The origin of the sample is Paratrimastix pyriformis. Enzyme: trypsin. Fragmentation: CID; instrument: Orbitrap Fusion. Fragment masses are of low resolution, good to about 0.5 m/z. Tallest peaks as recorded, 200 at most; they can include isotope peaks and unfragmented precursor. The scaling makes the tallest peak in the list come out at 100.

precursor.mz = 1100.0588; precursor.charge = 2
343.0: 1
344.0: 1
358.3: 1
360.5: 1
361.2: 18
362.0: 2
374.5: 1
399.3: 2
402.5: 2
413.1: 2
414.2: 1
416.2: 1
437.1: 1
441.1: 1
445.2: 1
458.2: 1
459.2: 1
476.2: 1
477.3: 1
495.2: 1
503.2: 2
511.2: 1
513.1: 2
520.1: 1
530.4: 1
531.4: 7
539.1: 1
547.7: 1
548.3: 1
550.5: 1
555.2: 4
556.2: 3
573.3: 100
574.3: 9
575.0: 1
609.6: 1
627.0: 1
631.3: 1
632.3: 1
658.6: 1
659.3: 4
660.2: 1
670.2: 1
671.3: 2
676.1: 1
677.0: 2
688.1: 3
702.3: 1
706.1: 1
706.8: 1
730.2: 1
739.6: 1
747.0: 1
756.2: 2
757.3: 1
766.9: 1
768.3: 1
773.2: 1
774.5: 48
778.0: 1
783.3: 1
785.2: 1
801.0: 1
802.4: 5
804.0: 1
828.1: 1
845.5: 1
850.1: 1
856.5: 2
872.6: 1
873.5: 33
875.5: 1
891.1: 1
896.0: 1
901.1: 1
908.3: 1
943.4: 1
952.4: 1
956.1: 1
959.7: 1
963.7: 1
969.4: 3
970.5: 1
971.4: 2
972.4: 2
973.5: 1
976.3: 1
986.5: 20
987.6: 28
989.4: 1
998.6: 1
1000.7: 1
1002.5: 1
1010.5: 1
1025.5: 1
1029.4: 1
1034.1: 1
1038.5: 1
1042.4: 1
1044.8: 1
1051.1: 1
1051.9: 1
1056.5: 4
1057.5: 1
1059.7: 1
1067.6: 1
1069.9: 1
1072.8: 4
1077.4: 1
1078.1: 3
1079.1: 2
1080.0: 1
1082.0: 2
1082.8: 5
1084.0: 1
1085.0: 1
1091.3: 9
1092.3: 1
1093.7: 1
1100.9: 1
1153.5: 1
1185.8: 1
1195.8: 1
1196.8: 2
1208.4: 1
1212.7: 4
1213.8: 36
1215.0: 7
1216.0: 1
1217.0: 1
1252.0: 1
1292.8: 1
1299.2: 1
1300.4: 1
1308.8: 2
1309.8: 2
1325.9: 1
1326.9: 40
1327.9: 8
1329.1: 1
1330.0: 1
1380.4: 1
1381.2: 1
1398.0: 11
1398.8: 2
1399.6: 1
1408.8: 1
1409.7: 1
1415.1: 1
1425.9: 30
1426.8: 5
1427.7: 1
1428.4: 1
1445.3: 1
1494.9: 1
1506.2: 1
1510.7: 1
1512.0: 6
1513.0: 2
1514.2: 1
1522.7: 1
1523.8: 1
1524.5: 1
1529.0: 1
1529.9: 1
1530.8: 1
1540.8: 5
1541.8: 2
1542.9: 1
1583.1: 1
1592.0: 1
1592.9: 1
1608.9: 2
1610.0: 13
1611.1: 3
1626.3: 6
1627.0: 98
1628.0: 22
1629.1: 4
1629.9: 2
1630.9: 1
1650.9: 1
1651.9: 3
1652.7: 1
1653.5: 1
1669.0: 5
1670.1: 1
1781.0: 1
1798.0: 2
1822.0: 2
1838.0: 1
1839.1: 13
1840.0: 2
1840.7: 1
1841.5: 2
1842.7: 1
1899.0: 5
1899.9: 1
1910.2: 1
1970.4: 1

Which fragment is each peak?
361.2 = y3, 573.3 = y5, 802.4 = y7, 873.5 = y8, 986.5 = y9, 1212.7 = y11, 1425.9 = y13, 1540.8 = y14, 1669.0 = y15, 1899.0 = y17, 402.5 = b2, 531.4 = b3, 774.5 = b5, 987.6 = b7, 1213.8 = b9, 1398.0 = b11, 1512.0 = b12, 1627.0 = b13, 1839.1 = b15, 1651.9 = y15-NH3, 1082.8 = b8-H2O, 1608.9 = b13-H2O, 1610.0 = b13-NH3, 1072.8 = a8, 1326.9 = b10 or y12, 1091.3 = parent-H2O++, 362.0 = y3 isotope, 574.3 = y5 isotope, 1215.0 = b9 isotope, 1398.8 = b11 isotope, 1426.8 = y13 isotope, 1513.0 = b12 isotope, 1541.8 = y14 isotope, 1611.1 = b13-NH3 isotope, 1628.0 = b13 isotope, 1670.1 = y15 isotope, 1840.0 = b15 isotope, 1899.9 = y17 isotope

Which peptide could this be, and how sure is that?
(+229.16)-ATEQDVNLIIANDPDADR (0.99)